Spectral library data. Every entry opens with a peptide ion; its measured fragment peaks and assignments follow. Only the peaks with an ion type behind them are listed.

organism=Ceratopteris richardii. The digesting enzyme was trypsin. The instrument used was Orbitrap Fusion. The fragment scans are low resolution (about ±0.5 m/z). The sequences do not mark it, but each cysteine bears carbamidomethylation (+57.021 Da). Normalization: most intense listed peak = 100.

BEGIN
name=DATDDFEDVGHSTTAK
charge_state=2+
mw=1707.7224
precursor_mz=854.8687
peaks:
m=644.43 h=25 = y6+
m=653.79 h=38 = y12++
m=701.21 h=79 = y7+
m=711.33 h=36 = y13++
m=776.13 h=34 = b7-H2O+
m=797.62 h=67 = y15++
m=845.86 h=100 = precursor-H2O++
m=915.38 h=24 = y9+
m=1044.41 h=44 = y10+
m=1191.58 h=52 = y11+
m=1202.40 h=50 = b11+
END
ID confidence: 0.99

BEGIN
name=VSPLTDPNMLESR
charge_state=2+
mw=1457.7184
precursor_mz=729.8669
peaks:
m=613.35 h=4 = b6+
m=636.96 h=100 = y11++
m=680.51 h=5 = y12++
m=720.92 h=13 = precursor-H2O++
m=846.36 h=13 = y7+
m=847.41 h=4 = y7+ isotope
m=961.38 h=7 = y8+
m=962.37 h=5 = y8+ isotope
m=1062.43 h=9 = y9+
m=1063.45 h=4 = y9+ isotope
END
ID confidence: 0.99

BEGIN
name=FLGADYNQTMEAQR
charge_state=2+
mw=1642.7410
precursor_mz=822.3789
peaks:
m=374.26 h=57 = y3+
m=503.08 h=32 = y4+
m=634.23 h=79 = y5+
m=692.16 h=55 = y12++
m=735.27 h=85 = y6+
m=764.28 h=41 = b7-NH3+
m=813.51 h=86 = precursor-H2O++
m=863.26 h=58 = y7+
m=891.33 h=51 = b8-H2O+
m=977.42 h=43 = y8+
m=1140.47 h=100 = y9+
m=1141.46 h=40 = b10+
m=1255.45 h=84 = y10+
m=1256.38 h=69 = y10+ isotope
m=1326.60 h=31 = y11+
m=1383.59 h=57 = y12+
m=1384.48 h=57 = y12+ isotope
END
ID confidence: 0.99

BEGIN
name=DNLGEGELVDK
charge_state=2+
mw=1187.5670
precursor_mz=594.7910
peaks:
m=230.05 h=31 = b2+
m=262.14 h=15 = y2+
m=315.12 h=5 = a3+
m=343.17 h=20 = b3+
m=361.18 h=8 = y3+
m=383.16 h=7 = b4-NH3+
m=400.17 h=6 = b4+
m=474.25 h=12 = y4+
m=480.42 h=16 = y9++
m=512.18 h=11 = b5-NH3+
m=529.17 h=17 = b5+
m=530.05 h=6 = b5+ isotope
m=585.61 h=24 = precursor-H2O++
m=660.32 h=52 = y6+
m=661.30 h=16 = y6+ isotope
m=698.12 h=6 = b7-NH3+
m=789.33 h=18 = y7+
m=790.27 h=8 = y7+ isotope
m=811.27 h=5 = b8-NH3+
m=846.35 h=100 = y8+
m=847.36 h=45 = y8+ isotope
m=910.37 h=14 = b9-NH3+
m=911.34 h=6 = b9-NH3+ isotope
m=927.36 h=16 = b9+
m=928.42 h=7 = b9+ isotope
m=959.42 h=31 = y9+
m=960.42 h=13 = y9+ isotope
END
ID confidence: 0.99

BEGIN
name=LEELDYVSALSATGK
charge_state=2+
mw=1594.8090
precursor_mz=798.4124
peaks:
m=372.24 h=12 = b3+
m=463.22 h=31 = y5+
m=576.36 h=28 = y6+
m=600.26 h=20 = b5+
m=647.23 h=33 = y7+
m=648.05 h=12 = y7+ isotope
m=734.38 h=100 = y8+
m=735.38 h=36 = y8+ isotope
m=763.28 h=30 = b6+
m=764.38 h=12 = b6+ isotope
m=789.48 h=24 = precursor-H2O++
m=833.41 h=56 = y9+
m=834.51 h=24 = y9+ isotope
m=862.41 h=46 = b7+
m=863.43 h=13 = b7+ isotope
m=949.45 h=21 = b8+
m=996.48 h=65 = y10+
m=997.55 h=26 = y10+ isotope
m=1020.42 h=21 = b9+
m=1111.53 h=46 = y11+
m=1112.53 h=24 = y11+ isotope
m=1133.44 h=27 = b10+
m=1134.52 h=15 = b10+ isotope
m=1224.53 h=18 = y12+
m=1225.63 h=13 = y12+ isotope
m=1353.64 h=42 = y13+
m=1354.60 h=20 = y13+ isotope
END
ID confidence: 0.99

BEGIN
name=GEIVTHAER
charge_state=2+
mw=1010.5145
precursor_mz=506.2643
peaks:
m=271.95 h=14 = a3+
m=307.19 h=23 = y5++
m=356.71 h=18 = y6++
m=399.22 h=14 = b4+
m=413.18 h=100 = y7++
m=613.21 h=65 = y5+
m=614.31 h=13 = y5+ isotope
m=637.28 h=18 = b6+
m=708.25 h=19 = b7+
m=712.29 h=54 = y6+
m=713.38 h=28 = y6+ isotope
m=837.47 h=13 = b8+
END
ID confidence: 0.99